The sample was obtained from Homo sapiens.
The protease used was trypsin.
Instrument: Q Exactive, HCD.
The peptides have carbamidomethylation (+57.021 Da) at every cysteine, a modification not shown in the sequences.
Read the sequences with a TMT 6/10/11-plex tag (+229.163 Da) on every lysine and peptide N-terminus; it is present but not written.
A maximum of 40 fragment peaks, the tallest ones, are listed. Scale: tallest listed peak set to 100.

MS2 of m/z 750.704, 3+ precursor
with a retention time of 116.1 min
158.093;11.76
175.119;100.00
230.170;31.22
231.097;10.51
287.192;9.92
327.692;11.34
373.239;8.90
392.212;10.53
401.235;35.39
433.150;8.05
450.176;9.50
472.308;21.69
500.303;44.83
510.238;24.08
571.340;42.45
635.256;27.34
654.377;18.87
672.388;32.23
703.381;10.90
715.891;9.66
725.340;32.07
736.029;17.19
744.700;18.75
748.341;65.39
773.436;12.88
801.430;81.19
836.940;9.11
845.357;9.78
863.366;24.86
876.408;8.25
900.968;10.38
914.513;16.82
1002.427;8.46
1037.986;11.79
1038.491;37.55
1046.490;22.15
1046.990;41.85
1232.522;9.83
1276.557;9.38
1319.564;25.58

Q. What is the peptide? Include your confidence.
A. GNVATEISTERDLGQCDR (prob. 99%)

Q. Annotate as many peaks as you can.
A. 175.119 = y1 | 450.176 = y3 | 635.256 = y5 | 748.341 = y6 | 863.366 = y7 | 510.238 = y8²⁺ | 725.340 = y12²⁺ | 287.192 = b1 | 401.235 = b2 | 500.303 = b3 | 571.340 = b4 | 672.388 = b5 | 801.430 = b6 | 914.513 = b7 | 836.940 = b14²⁺ | 900.968 = b15²⁺ | 1038.491 = b17²⁺ | 158.093 = y1-NH3 | 433.150 = y3-NH3 | 845.357 = y7-H2O | 1232.522 = y10-NH3 | 1319.564 = y11-NH3 | 654.377 = b5-H2O | 373.239 = a2 | 472.308 = a3 | 773.436 = a6 | 744.700 = precursor-H2O³⁺ | 231.097 = internal-TE | 230.170 = intact tag